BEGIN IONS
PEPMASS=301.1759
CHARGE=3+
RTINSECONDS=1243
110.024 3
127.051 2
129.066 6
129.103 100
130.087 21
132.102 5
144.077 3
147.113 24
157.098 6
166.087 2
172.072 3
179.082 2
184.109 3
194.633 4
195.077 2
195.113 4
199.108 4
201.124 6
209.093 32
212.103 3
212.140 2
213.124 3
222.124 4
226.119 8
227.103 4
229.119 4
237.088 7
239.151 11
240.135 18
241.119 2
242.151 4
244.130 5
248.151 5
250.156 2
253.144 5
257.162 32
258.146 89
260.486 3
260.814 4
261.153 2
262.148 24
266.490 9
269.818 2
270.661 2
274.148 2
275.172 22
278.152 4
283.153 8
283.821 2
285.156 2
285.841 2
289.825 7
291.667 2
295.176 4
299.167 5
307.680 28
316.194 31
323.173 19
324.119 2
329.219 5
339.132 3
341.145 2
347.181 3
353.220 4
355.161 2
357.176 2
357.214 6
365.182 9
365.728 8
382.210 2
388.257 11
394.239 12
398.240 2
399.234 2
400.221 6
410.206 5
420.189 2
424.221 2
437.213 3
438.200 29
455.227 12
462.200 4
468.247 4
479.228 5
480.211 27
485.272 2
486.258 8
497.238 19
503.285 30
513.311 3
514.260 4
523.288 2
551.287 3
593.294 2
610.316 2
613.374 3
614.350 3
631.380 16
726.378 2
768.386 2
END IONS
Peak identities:
- y1-H2O, 129.103
- y2-NH3, 258.146
- y2-H2O, 257.162
- y5++, 316.194
- y4, 503.285
- y5-NH3++, 307.680
- y1, 147.113
- y2, 275.172
- y1-NH3, 130.087
- b5-NH3, 497.238
- y5, 631.380
- y7++, 394.239
- y3, 388.257
- y4-NH3, 486.258
- y6++, 365.728
- GVKD internal, 400.221
- y6-NH3++, 357.214
- b5, 514.260
- y3++, 194.633
- b2, 172.072
- y5-H2O, 613.374
- y5-NH3, 614.350
- a2, 144.077
- y4-H2O, 485.272
- b4-NH3, 382.210
- b6-NH3, 610.316
- b4, 399.234
- DIQ internal, 357.176
Rank 1: NGVKDIQK
Confidence in the match: very high, 99%
Modifications: none
Formula: C38H68N12O13
Precursor mass error: +3.3 ppm
Bond coverage: 7 of 7
From protein: cGMP-dependent protein kinase 1 (PRKG1, Q13976)
Organism: Homo sapiens
Precursor neutral mass: 900.506 Da
Stretches of unproven order: none

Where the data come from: The sample under study is from Homo sapiens. The proteins were cleaved with trypsin. Fragmentation method: HCD.